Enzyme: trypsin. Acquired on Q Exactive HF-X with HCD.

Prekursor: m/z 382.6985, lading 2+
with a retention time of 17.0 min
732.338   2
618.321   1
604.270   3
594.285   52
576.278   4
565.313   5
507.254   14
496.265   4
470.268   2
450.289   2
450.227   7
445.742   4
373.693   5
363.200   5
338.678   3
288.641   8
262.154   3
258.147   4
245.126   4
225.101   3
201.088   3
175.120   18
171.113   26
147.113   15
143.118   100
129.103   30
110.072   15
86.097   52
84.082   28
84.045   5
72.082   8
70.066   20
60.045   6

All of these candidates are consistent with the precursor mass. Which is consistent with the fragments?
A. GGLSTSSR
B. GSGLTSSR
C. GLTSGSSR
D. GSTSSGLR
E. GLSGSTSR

Final answer: E, GLSGSTSR.

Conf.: 0.99
Annotated peaks: S immonium at 60.045, L/I immonium at 86.097, a(2) at 143.118, b(2) at 171.113, y(1) at 175.120, y(2)-NH3 at 245.126, b(3) at 258.147, y(2) at 262.154, y(6)-H2O^2 at 288.641, y(3) at 363.200, precursor-H2O^2 at 373.693, y(4) at 450.227, y(5) at 507.254, y(6)-H2O at 576.278, y(6) at 594.285